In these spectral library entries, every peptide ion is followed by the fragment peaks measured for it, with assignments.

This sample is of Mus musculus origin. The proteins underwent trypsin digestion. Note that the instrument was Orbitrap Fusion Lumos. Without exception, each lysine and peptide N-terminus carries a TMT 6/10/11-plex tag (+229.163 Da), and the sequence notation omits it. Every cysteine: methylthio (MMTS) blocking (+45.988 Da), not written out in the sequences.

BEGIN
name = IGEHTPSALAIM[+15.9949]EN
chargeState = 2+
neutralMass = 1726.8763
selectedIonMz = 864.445
"mass","relative abundance (%)","Annotation"
"1319.751","14","b11"
"1238.621","18",""
"1206.667","48","b10"
"1135.630","42","b9"
"1052.557","19",""
"1022.546","30","b8"
"994.552","13","a8"
"939.473","60",""
"810.431","30",""
"767.425","84","b5"
"739.431","13","a5"
"739.393","24",""
"723.399","24",""
"666.377","46","b4"
"660.380","11","b11++"
"640.325","15",""
"638.383","14","a4"
"603.837","100","b10++"
"594.832","18","b10-H2O++"
"568.319","90","b9++"
"559.313","18","b9-H2O++"
"554.322","30",""
"553.293","22",""
"529.318","26","b3"
"511.777","81","b8++"
"502.771","67","b8-H2O++"
"497.779","15",""
"476.258","31","b7++"
"470.240","47",""
"467.253","18","b7-H2O++"
"409.139","23","y3"
"405.719","21",""
"384.216","27",""
"315.130","12",""
"277.085","28","internal M[+15.9949]E"
"261.126","11","internal IM[+15.9949]"
"256.129","12","internal PSA"
"244.092","14","y2-H2O"
"230.170","24","intact tag"
"180.102","11",""
END
Estimated confidence: very high

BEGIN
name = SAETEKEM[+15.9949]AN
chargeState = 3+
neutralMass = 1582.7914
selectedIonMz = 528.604
"mass","relative abundance (%)","Annotation"
"747.372","10","b5"
"690.857","24","b8++"
"680.380","6",""
"658.858","17",""
"644.861","6",""
"618.330","19","b4"
"617.339","100","b7++"
"608.334","19","b7-H2O++"
"603.342","29",""
"600.318","19","b4-H2O"
"561.355","10",""
"553.251","9",""
"552.818","83","b6++"
"543.813","16","b6-H2O++"
"538.820","17",""
"517.281","36","b3"
"501.697","9",""
"501.596","10",""
"492.755","8",""
"489.287","7","a3"
"487.307","19","internal EK"
"477.601","12",""
"472.726","13",""
"453.922","9",""
"388.239","20","b2"
"376.275","15",""
"366.735","6",""
"365.184","7",""
"362.878","9",""
"317.202","6","b1"
"300.663","7",""
"277.085","7","internal EM[+15.9949]"
"259.074","10","internal EM[+15.9949]-H2O"
"230.170","29","intact tag"
"219.079","6","internal M[+15.9949]A"
"214.097","9",""
"213.087","6",""
"187.071","10","y2-NH3"
"133.061","8","y1"
"102.055","15","immonium E"
END
Estimated confidence: very high